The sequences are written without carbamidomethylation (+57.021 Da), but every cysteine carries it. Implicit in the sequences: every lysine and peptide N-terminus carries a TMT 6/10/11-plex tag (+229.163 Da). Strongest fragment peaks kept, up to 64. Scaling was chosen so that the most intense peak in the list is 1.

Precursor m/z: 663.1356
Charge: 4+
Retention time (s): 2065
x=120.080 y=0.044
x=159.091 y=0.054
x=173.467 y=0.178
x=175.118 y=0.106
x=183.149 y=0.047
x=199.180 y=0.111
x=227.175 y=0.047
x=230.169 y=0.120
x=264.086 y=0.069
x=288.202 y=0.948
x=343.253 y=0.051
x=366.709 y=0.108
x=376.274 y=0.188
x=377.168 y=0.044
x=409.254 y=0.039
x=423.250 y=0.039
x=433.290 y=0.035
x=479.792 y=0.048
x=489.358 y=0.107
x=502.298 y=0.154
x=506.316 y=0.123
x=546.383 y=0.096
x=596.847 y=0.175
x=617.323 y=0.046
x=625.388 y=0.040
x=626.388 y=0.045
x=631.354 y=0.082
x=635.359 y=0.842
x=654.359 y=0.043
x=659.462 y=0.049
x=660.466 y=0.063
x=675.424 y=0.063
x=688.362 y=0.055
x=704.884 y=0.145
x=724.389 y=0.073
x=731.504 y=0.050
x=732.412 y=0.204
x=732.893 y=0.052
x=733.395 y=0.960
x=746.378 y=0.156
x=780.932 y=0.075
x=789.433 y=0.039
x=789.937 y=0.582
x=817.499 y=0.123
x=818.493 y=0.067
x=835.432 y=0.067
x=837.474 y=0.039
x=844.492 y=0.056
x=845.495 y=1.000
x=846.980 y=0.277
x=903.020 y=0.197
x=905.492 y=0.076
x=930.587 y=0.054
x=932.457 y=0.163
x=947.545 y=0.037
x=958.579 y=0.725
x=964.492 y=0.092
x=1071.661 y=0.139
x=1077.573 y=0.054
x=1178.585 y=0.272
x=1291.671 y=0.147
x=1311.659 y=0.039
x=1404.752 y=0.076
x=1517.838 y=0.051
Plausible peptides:
#1 LYEPILILGTDKFADVDIR [near certain]
Share of listed intensity explained: 70%
Cleavages seen: 17 of 18
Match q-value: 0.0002
From protein: 40S ribosomal protein S16-like protein (CTHT_0054540, G0SBR7)
Observed mass: 2648.513 Da
Residues whose order the peaks leave open: V16-D17
Peak assignments: 120.080 is immonium F, 175.118 is y1+, 199.180 is int IL-CO, 227.175 is int IL, 230.169 is whole tag, 288.202 is y2+, 343.253 is b1+, 502.298 is y4+, 506.316 is b2+, 596.847 is y8++, 617.323 is y5+, 635.359 is b3+, 654.359 is y9++, 688.362 is y6+, 704.884 is y10++, 724.389 is y11-H2O++, 732.412 is b4+, 733.395 is y11++, 780.932 is y12-H2O++, 789.937 is y12++, 817.499 is a5+, 835.432 is y7+, 837.474 is y13-H2O++, 845.495 is b5+, 903.020 is y14++, 930.587 is a6+, 958.579 is b6+, 1071.661 is b7+

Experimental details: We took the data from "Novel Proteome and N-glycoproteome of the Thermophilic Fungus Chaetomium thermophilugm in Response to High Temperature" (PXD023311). The sample was sourced from Thermochaetoides thermophila. The sample: strain: CGMCC 3.17990; material: mycelium; medium: CCM medium; time: 3 days growth; temperature: 30, 50 and 55 °C mixed in one TMT set; fraction: 10. The protease used was trypsin. Instrument = Q Exactive Plus; fragmentation = HCD.